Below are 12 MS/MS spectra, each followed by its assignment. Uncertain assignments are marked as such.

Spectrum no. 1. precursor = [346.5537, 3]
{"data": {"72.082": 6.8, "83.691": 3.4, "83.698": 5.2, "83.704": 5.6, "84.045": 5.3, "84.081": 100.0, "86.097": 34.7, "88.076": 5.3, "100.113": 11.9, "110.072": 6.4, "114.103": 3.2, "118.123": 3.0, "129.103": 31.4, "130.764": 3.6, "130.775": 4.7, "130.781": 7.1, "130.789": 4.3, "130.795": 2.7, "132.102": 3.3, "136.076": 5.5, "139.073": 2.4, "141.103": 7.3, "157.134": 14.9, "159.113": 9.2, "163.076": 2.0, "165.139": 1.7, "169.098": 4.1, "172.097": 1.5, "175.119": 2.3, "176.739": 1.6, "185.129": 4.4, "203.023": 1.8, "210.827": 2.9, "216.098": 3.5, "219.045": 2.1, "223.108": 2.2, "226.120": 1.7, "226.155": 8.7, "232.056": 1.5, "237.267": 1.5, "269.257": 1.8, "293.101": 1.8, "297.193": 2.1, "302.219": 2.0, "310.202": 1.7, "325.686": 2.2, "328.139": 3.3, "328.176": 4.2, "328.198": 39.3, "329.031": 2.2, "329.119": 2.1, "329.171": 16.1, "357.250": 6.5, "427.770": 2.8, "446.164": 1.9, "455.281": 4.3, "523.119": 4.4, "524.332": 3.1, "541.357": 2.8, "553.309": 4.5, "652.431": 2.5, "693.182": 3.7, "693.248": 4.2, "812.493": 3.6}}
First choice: KPAKQQPKL
Match confidence: tentative
Next best: none in contention
Neutral mass: 1036.639 Da
Ion assignments: 132.102 y1+ | 357.250 y3+ | 812.493 y7+ | 455.281 y8++ | 226.155 b2+ | 297.193 b3+ | 84.045 Q-NH3 immonium | 84.081 K-NH3 immonium | 86.097 L/I immonium

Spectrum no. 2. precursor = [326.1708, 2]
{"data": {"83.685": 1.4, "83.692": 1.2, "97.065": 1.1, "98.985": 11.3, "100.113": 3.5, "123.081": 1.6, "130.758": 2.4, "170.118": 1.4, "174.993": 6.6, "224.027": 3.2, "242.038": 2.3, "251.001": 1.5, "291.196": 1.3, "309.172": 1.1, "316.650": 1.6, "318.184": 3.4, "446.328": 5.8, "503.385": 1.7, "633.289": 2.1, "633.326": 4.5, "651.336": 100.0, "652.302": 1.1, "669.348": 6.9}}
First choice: unassigned
Neutral mass: 650.327 Da

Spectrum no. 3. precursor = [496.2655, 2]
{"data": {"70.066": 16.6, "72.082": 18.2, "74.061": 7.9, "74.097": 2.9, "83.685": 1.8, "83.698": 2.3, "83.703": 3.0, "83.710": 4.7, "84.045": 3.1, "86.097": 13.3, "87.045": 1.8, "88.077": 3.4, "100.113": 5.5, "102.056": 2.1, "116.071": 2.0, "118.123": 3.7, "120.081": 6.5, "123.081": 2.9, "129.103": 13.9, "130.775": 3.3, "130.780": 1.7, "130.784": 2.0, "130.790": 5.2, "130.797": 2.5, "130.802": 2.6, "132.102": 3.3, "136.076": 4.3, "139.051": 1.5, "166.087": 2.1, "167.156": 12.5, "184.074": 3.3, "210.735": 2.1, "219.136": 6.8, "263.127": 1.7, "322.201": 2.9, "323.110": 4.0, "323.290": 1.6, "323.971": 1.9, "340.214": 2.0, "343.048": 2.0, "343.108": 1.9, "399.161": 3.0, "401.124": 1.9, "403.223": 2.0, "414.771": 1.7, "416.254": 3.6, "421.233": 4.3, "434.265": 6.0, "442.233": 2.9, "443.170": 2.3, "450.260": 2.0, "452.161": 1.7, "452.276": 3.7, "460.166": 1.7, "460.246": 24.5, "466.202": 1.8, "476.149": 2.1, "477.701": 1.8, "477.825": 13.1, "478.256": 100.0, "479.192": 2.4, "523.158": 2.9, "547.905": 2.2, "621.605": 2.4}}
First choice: none found
Neutral mass: 990.516 Da

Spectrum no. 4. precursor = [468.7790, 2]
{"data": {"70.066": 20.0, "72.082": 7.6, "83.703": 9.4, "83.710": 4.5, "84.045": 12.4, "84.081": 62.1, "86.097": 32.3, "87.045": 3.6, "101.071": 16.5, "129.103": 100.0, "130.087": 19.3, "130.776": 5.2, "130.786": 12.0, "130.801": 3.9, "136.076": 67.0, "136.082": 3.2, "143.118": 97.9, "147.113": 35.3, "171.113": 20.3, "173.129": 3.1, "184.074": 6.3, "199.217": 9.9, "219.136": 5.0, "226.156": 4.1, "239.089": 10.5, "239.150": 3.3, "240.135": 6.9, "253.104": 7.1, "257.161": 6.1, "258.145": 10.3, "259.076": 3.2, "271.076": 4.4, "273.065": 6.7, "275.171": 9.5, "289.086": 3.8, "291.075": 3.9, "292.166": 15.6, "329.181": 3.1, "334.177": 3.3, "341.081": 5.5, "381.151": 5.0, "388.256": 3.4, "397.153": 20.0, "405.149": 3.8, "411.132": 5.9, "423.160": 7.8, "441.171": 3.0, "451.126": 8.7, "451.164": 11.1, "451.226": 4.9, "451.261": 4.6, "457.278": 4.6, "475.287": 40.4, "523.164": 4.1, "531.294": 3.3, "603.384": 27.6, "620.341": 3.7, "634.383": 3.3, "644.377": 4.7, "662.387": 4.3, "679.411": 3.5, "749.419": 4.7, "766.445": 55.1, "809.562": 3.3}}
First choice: GLYKSIQK
Match confidence: firm
Next best: none in contention
Backbone bonds with an ion: 6 of 7
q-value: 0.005
Protein's organism: Homo sapiens
Neutral mass: 935.543 Da
Ion assignments: 147.113 y1+ | 275.171 y2+ | 388.256 y3+ | 475.287 y4+ | 603.384 y5+ | 766.445 y6+ | 171.113 b2+ | 334.177 b3+ | 662.387 b6+ | 129.103 y1-H2O+ | 130.087 y1-NH3+ | 257.161 y2-H2O+ | 258.145 y2-NH3+ | 457.278 y4-H2O+ | 749.419 y6-NH3+ | 531.294 b5-H2O+ | 644.377 b6-H2O+ | 143.118 a2+ | 292.166 internal YK | 329.181 internal SIQ | 84.045 Q-NH3 immonium | 84.081 K-NH3 immonium | 86.097 L/I immonium | 101.071 Q immonium | 136.076 Y immonium

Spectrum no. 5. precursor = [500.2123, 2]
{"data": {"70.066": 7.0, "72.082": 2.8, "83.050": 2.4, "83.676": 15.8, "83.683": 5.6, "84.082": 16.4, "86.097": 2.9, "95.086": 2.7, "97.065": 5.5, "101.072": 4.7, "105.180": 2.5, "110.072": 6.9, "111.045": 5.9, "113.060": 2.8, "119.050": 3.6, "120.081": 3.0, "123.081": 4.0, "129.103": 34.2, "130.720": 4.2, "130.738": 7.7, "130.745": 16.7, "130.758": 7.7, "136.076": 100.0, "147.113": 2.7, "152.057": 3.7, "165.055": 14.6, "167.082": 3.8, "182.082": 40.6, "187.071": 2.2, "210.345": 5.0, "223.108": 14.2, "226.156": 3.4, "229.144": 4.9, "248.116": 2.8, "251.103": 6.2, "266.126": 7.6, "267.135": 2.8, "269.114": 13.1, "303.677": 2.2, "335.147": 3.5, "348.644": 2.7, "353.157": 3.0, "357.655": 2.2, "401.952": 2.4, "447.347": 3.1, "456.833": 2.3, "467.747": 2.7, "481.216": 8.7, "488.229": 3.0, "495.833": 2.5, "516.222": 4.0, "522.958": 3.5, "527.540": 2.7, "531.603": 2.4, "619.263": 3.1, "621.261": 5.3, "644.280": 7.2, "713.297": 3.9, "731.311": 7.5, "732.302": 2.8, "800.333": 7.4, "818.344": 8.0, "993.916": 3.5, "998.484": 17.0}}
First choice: YSQHQSSY
Match confidence: good
Next best: none in contention
Backbone bonds with an ion: 6 of 7
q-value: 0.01
Protein's organism: Homo sapiens
Neutral mass: 998.410 Da
Ion assignments: 182.082 y1+ | 269.114 y2+ | 621.261 y5+ | 251.103 b2+ | 516.222 b4+ | 644.280 b5+ | 731.311 b6+ | 818.344 b7+ | 732.302 y6-NH3+ | 713.297 b6-H2O+ | 800.333 b7-H2O+ | 223.108 a2+ | 488.229 a4+ | 266.126 internal QH | 335.147 internal SQH-H2O | 353.157 internal SQH | 481.216 internal SQHQ | 101.072 Q immonium | 110.072 H immonium | 136.076 Y immonium

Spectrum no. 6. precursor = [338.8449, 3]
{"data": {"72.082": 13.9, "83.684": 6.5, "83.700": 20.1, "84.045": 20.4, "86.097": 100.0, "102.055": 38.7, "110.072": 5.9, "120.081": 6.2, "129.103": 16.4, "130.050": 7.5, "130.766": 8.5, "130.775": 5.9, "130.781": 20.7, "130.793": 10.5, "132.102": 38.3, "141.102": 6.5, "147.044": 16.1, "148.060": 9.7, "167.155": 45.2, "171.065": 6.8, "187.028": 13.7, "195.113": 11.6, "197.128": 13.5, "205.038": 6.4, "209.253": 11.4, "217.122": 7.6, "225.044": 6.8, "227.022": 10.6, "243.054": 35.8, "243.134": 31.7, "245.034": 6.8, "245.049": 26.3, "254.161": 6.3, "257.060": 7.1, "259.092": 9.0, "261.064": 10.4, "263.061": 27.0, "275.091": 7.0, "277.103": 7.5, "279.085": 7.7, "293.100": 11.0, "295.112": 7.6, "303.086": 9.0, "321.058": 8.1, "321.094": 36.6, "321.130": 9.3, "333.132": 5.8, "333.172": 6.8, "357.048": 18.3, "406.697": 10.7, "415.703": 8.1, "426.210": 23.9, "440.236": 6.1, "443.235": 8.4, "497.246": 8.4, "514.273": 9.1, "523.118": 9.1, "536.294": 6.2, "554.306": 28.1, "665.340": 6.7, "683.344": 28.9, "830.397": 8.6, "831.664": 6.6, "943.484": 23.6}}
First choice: no confident match
Neutral mass: 1013.513 Da

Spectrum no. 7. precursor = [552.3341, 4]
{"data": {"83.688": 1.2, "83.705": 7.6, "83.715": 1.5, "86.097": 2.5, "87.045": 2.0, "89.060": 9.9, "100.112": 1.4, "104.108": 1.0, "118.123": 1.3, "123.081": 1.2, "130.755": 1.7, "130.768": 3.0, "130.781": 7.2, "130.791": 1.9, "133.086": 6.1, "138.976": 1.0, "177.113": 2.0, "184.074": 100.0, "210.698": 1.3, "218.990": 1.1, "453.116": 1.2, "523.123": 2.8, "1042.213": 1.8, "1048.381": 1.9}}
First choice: unidentified
Neutral mass: 2205.307 Da

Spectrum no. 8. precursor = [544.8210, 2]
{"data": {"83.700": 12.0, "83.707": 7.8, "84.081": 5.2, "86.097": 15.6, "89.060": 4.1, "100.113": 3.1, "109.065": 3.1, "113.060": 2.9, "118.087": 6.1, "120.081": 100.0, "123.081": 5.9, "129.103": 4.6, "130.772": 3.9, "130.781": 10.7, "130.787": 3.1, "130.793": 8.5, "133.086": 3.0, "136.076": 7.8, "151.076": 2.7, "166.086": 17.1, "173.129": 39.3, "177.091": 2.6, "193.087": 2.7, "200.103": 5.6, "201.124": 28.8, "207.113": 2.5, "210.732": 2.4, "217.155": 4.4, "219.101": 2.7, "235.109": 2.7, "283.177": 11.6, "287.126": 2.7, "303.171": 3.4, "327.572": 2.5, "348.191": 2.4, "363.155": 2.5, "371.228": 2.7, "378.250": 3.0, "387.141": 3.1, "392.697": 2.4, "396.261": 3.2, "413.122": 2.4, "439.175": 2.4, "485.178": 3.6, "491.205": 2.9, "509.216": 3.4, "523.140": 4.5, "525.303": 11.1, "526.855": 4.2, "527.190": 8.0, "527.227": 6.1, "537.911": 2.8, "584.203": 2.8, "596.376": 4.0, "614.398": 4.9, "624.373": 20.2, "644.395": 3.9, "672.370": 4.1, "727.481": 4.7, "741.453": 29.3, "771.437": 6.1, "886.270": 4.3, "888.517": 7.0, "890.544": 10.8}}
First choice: SLFPGKLEVV
Match confidence: fair
Next best: none in contention
Neutral mass: 1087.627 Da
Ion assignments: 118.087 y1+ | 217.155 y2+ | 644.395 y6+ | 741.453 y7+ | 371.228 y7++ | 888.517 y8+ | 201.124 b2+ | 348.191 b3+ | 173.129 a2+ | 283.177 internal PGK | 396.261 internal PGKL | 525.303 internal PGKLE | 624.373 internal PGKLEV | 84.081 K-NH3 immonium | 86.097 L/I immonium | 120.081 F immonium

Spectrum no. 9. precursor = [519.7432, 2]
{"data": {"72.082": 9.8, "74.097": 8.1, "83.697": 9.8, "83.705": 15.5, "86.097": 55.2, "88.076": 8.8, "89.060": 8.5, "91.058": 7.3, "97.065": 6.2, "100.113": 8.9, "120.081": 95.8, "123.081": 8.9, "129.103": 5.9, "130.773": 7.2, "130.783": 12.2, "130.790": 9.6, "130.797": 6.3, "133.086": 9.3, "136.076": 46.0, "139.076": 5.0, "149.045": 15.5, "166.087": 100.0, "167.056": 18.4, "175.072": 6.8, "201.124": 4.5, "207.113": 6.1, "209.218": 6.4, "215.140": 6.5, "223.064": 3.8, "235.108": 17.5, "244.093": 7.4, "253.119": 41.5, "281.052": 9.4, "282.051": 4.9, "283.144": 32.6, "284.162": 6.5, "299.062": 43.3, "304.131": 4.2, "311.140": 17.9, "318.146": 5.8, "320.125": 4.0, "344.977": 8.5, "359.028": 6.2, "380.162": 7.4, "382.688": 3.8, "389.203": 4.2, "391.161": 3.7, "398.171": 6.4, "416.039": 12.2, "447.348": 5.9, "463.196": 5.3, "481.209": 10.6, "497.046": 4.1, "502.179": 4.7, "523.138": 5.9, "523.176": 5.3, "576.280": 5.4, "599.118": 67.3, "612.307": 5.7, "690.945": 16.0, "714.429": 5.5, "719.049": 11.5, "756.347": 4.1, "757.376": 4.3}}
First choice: YFSTISSSF
Match confidence: good
Next best: none in contention
Backbone bonds with an ion: 5 of 8
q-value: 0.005
Protein's organism: Homo sapiens
Neutral mass: 1037.472 Da
Ion assignments: 166.087 y1+ | 253.119 y2+ | 311.140 b2+ | 398.171 b3+ | 612.307 b5+ | 235.108 y2-H2O+ | 380.162 b3-H2O+ | 481.209 b4-H2O+ | 283.144 a2+ | 175.072 internal SS | 201.124 internal IS | 215.140 internal TI | 389.203 internal STIS | 86.097 L/I immonium | 120.081 F immonium | 136.076 Y immonium

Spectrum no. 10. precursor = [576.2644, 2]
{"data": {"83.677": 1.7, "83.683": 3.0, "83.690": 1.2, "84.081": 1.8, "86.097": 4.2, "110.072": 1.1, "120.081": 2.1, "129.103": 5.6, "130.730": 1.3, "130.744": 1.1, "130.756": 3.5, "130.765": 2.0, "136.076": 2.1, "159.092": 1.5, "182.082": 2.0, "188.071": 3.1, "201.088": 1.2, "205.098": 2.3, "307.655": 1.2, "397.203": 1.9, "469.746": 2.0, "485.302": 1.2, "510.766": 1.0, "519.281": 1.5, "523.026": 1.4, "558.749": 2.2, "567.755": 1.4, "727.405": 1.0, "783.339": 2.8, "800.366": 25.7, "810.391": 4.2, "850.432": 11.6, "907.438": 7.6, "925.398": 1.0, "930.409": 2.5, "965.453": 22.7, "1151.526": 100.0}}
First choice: GEDRRADFW
Match confidence: good
Next best: none in contention
Backbone bonds with an ion: 5 of 8
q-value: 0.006
Neutral mass: 1150.514 Da
Ion assignments: 205.098 y1+ | 850.432 y6+ | 965.453 y7+ | 307.655 b5++ | 800.366 b7+ | 783.339 b7-NH3+ | 930.409 b8-NH3+ | 567.755 precursor-NH3++ | 1151.526 precursor+ | 120.081 F immonium | 159.092 W immonium

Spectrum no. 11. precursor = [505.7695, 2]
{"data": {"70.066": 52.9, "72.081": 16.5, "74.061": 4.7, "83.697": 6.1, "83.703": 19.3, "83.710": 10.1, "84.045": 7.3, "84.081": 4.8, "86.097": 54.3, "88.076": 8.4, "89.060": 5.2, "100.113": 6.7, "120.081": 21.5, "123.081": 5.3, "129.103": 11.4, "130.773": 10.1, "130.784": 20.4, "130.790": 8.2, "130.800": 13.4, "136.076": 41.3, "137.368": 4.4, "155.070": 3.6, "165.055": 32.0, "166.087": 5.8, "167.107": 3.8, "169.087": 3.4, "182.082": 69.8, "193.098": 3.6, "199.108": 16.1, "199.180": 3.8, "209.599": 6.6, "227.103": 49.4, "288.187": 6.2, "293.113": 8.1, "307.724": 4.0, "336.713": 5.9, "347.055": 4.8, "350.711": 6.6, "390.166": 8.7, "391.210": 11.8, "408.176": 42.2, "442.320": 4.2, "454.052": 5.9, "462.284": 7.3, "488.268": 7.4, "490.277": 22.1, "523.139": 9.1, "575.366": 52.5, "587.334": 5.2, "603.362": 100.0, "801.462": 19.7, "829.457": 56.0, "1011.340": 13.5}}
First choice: FSRVIPEY
Match confidence: good
Next best: none in contention
Backbone bonds with an ion: 5 of 7
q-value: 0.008
Protein's organism: Homo sapiens
Neutral mass: 1009.524 Da
Ion assignments: 182.082 y1+ | 408.176 y3+ | 391.210 b3+ | 490.277 b4+ | 603.362 b5+ | 350.711 b6++ | 829.457 b7+ | 293.113 y2-H2O+ | 390.166 y3-H2O+ | 462.284 a4+ | 575.366 a5+ | 801.462 a7+ | 199.108 internal PE-CO | 227.103 internal PE | 70.066 P immonium | 72.081 V immonium | 84.045 E-H2O immonium | 86.097 L/I immonium | 120.081 F immonium | 136.076 Y immonium

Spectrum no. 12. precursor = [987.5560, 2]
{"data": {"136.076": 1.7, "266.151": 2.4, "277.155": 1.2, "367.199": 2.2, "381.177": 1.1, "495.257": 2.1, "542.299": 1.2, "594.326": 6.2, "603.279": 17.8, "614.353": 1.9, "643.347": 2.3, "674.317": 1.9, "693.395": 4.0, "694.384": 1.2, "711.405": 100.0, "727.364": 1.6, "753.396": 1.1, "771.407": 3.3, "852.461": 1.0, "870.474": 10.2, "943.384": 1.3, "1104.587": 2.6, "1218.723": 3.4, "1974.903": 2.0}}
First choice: none found
Neutral mass: 1973.097 Da

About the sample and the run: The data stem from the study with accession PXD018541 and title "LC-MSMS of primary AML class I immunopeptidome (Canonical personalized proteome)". organism=Homo sapiens. The study sought tumor-specific antigens for an anti-leukemia vaccine by deep profiling of MHC class I-presented peptides from primary acute myeloid leukemia samples of 19 patients. Immunopeptidomes were searched against personalized canonical proteomes derived from each patient's RNA sequencing. One patient sample was expanded as a xenograft tumor in immunodeficient mice. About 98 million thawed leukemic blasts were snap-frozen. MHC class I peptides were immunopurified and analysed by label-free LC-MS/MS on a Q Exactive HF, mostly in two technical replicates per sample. Enzyme: none (no digestion step). MS/MS acquired on Q Exactive HF.